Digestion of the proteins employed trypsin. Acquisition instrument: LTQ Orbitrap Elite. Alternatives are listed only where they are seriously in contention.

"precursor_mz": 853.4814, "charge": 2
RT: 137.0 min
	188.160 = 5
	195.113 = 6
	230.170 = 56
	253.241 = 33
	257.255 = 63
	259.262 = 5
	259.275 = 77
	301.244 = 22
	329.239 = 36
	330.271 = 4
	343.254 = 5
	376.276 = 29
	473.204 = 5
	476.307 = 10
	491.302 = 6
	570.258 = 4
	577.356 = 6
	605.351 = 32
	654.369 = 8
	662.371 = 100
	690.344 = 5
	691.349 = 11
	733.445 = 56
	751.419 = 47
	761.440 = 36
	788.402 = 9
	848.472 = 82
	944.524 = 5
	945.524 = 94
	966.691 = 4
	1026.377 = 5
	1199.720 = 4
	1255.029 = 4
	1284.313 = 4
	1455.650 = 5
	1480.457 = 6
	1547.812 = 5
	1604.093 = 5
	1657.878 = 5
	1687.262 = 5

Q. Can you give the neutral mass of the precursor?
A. The calculation (m/z − 1.00728) × 2 returns 1704.948 Da.

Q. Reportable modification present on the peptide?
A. Yes. Modification entry: a TMT 6/10/11-plex tag on the N-terminus and a TMT 6/10/11-plex tag on K11.

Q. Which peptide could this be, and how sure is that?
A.
* [+229.1629]-VFEGVPPPYDK[+229.1629], 0.99

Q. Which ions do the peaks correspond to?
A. 376.276 y1, 491.302 y2, 654.369 y3, 751.419 y4, 848.472 y5, 945.524 y6, 329.239 b1, 476.307 b2, 605.351 b3, 662.371 b4, 761.440 b5, 301.244 a1, 577.356 a3, 733.445 a5, 195.113 int(PP), 473.204 int(PPYD), 570.258 int(PPPYD), 230.170 cleaved tag

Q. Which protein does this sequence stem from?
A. Large ribosomal subunit protein uL13 (MGAL_10B071448, A0A8B6G7J5), residues 105 to 115.